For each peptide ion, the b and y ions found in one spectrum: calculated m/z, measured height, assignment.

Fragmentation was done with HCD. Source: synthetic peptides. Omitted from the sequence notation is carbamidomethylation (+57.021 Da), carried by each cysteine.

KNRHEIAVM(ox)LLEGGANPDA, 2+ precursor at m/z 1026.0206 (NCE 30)
<pre>
m/z: 205.082; Int: 48 "y2+"
m/z: 302.135; Int: 1000 "y3+"
m/z: 416.178; Int: 167 "y4+"
m/z: 536.305; Int: 48 "b4+"
m/z: 548.290; Int: 119 "b9++"
m/z: 601.258; Int: 119 "y7+"
m/z: 604.832; Int: 143 "b10++"
m/z: 661.374; Int: 95 "b11++"
m/z: 665.348; Int: 71 "b5+"
m/z: 725.895; Int: 119 "b12++"
m/z: 754.406; Int: 95 "b13++"
m/z: 778.432; Int: 119 "b6+"
m/z: 782.917; Int: 143 "b14++"
m/z: 818.435; Int: 167 "b15++"
m/z: 849.469; Int: 119 "b7+"
m/z: 875.457; Int: 619 "b16++"
m/z: 923.983; Int: 48 "b17++"
m/z: 948.537; Int: 214 "b8+"
m/z: 981.497; Int: 238 "b18++"
m/z: 1321.741; Int: 48 "b11+"
m/z: 1450.783; Int: 48 "b12+"
</pre>

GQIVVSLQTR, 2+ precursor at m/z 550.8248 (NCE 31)
<pre>
m/z: 175.119; Int: 100 "y1+"
m/z: 186.087; Int: 1000 "b2+"
m/z: 276.167; Int: 40 "y2+"
m/z: 299.171; Int: 470 "b3+"
m/z: 352.208; Int: 20 "y6++"
m/z: 398.240; Int: 140 "b4+"
m/z: 404.225; Int: 110 "y3+"
m/z: 497.308; Int: 30 "b5+"
m/z: 517.309; Int: 310 "y4+"
m/z: 584.340; Int: 20 "b6+"
m/z: 604.341; Int: 740 "y5+"
m/z: 703.410; Int: 880 "y6+"
m/z: 802.478; Int: 850 "y7+"
m/z: 915.562; Int: 470 "y8+"
</pre>

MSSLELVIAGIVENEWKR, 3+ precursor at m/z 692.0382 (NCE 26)
<pre>
m/z: 219.080; Int: 270 "b2+"
m/z: 306.112; Int: 80 "b3+"
m/z: 565.801; Int: 140 "y9++"
m/z: 601.320; Int: 140 "y10++"
m/z: 657.862; Int: 260 "y11++"
m/z: 707.396; Int: 390 "y12++"
m/z: 763.938; Int: 520 "y13++"
m/z: 828.459; Int: 730 "y14++"
m/z: 885.001; Int: 310 "y15++"
m/z: 928.517; Int: 1000 "y16++"
m/z: 960.490; Int: 90 "y7+"
m/z: 972.033; Int: 880 "y17++"
m/z: 1130.595; Int: 100 "y9+"
m/z: 1201.632; Int: 90 "y10+"
m/z: 1314.716; Int: 40 "y11+"
</pre>

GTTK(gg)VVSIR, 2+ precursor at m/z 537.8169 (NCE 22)
<pre>
m/z: 159.076; Int: 60 "b2+"
m/z: 175.119; Int: 380 "y1+"
m/z: 288.203; Int: 140 "y2+"
m/z: 375.235; Int: 900 "y3+"
m/z: 408.259; Int: 120 "y6++"
m/z: 458.782; Int: 1000 "y7++"
m/z: 474.303; Int: 630 "y4+"
m/z: 502.262; Int: 270 "b4+"
m/z: 509.306; Int: 250 "y8++"
m/z: 573.372; Int: 640 "y5+"
m/z: 601.330; Int: 360 "b5+"
m/z: 700.399; Int: 510 "b6+"
m/z: 787.431; Int: 110 "b7+"
m/z: 815.510; Int: 230 "y6+"
m/z: 900.515; Int: 190 "b8+"
m/z: 916.557; Int: 180 "y7+"
</pre>

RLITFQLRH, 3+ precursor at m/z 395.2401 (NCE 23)
<pre>
m/z: 156.077; Int: 320 "y1+"
m/z: 213.135; Int: 60 "y3++"
m/z: 242.666; Int: 40 "b4++"
m/z: 270.192; Int: 110 "b2+"
m/z: 277.164; Int: 110 "y4++"
m/z: 312.178; Int: 180 "y2+"
m/z: 316.200; Int: 20 "b5++"
m/z: 350.698; Int: 210 "y5++"
m/z: 380.229; Int: 50 "b6++"
m/z: 383.277; Int: 460 "b3+"
m/z: 401.222; Int: 70 "y6++"
m/z: 425.262; Int: 850 "y3+"
m/z: 484.324; Int: 1000 "b4+"
m/z: 514.306; Int: 20 "y8++"
m/z: 514.822; Int: 750 "b8++"
m/z: 553.320; Int: 800 "y4+"
m/z: 631.393; Int: 440 "b5+"
m/z: 700.389; Int: 230 "y5+"
m/z: 759.451; Int: 100 "b6+"
m/z: 801.437; Int: 50 "y6+"
m/z: 872.535; Int: 20 "b7+"
</pre>

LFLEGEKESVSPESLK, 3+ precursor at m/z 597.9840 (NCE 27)
<pre>
m/z: 147.113; Int: 20 "y1+"
m/z: 261.160; Int: 240 "b2+"
m/z: 287.166; Int: 20 "y5++"
m/z: 330.682; Int: 30 "y6++"
m/z: 347.229; Int: 20 "y3+"
m/z: 374.244; Int: 30 "b3+"
m/z: 503.286; Int: 10 "b4+"
m/z: 552.301; Int: 30 "y10++"
m/z: 573.324; Int: 100 "y5+"
m/z: 645.333; Int: 190 "y12++"
m/z: 660.356; Int: 130 "y6+"
m/z: 709.854; Int: 280 "y13++"
m/z: 759.425; Int: 30 "y7+"
m/z: 766.396; Int: 1000 "y14++"
m/z: 839.930; Int: 280 "y15++"
m/z: 846.457; Int: 50 "y8+"
m/z: 975.499; Int: 50 "y9+"
m/z: 1033.520; Int: 20 "b9+"
m/z: 1103.594; Int: 10 "y10+"
</pre>

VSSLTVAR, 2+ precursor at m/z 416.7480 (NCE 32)
<pre>
m/z: 175.119; Int: 710 "y1+"
m/z: 187.108; Int: 180 "b2+"
m/z: 246.156; Int: 90 "y2+"
m/z: 274.140; Int: 30 "b3+"
m/z: 345.224; Int: 140 "y3+"
m/z: 446.272; Int: 600 "y4+"
m/z: 559.356; Int: 230 "y5+"
m/z: 646.388; Int: 970 "y6+"
m/z: 733.420; Int: 1000 "y7+"
</pre>

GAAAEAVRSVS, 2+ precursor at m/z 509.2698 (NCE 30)
<pre>
m/z: 106.050; Int: 150 "y1+"
m/z: 129.066; Int: 300 "b2+"
m/z: 200.103; Int: 670 "b3+"
m/z: 205.118; Int: 20 "y2+"
m/z: 271.140; Int: 260 "b4+"
m/z: 363.698; Int: 50 "b8++"
m/z: 400.183; Int: 80 "b5+"
m/z: 407.214; Int: 70 "b9++"
m/z: 409.722; Int: 30 "y8++"
m/z: 448.251; Int: 210 "y4+"
m/z: 471.220; Int: 50 "b6+"
m/z: 547.320; Int: 350 "y5+"
m/z: 618.357; Int: 820 "y6+"
m/z: 726.389; Int: 70 "b8+"
m/z: 747.400; Int: 1000 "y7+"
m/z: 813.421; Int: 200 "b9+"
m/z: 818.437; Int: 600 "y8+"
m/z: 889.474; Int: 180 "y9+"
m/z: 912.490; Int: 50 "b10+"
</pre>